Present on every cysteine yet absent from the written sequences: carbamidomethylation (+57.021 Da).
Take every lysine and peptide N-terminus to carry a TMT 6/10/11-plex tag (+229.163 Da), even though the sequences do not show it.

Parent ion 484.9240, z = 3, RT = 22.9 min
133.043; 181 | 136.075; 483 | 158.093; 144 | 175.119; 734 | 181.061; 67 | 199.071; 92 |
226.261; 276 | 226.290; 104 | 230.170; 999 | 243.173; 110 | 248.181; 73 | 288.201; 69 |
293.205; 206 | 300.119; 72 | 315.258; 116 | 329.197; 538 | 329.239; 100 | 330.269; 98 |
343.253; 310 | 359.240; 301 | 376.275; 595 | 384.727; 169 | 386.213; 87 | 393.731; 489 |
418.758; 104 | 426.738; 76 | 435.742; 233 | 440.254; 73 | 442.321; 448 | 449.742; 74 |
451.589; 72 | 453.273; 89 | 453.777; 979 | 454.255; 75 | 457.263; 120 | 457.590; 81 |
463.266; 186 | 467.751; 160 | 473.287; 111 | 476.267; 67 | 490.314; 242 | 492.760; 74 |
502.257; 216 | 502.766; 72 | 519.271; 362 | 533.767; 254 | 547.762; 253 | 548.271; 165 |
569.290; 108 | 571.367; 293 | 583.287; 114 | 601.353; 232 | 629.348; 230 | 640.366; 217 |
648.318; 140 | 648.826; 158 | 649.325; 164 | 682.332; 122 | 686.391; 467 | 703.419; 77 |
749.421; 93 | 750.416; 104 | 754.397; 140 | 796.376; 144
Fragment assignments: 133.043 imm C(cam), 136.075 imm Y, 158.093 y1-17, 175.119 y1, 230.170 cleaved tag, 243.173 b2^2+, 288.201 y2, 329.197 b4^2+, 329.239 b1, 359.240 y3, 386.213 b5^2+, 467.751 b6^2+, 519.271 y4, 547.762 b7^2+, 583.287 b8^2+, 640.366 b4-17, 682.332 y5, 754.397 b5-17, 796.376 y6
Suggested sequence: VRGDNYCALR, probability 99%
Modifications: only the fixed ones | Chemical formula: C58[13C]4H102N19[15N]O18S | Theoretical neutral mass: 1451.7506 Da | Precursor error: -0.3 ppm | Bond coverage: 8 of 9 | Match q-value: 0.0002 | Protein match: Ubiquitin thioesterase otulin (OTULIN, Q96BN8) | Residues: 123-132

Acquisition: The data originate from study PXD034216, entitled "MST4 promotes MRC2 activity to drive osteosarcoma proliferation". This one is from Homo sapiens. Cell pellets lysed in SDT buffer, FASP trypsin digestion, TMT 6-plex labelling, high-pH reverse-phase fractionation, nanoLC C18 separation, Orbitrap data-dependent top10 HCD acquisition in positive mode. Proteins were subjected to digestion with trypsin. The measurements used Orbitrap Fusion as the mass spectrometer and HCD for fragmentation.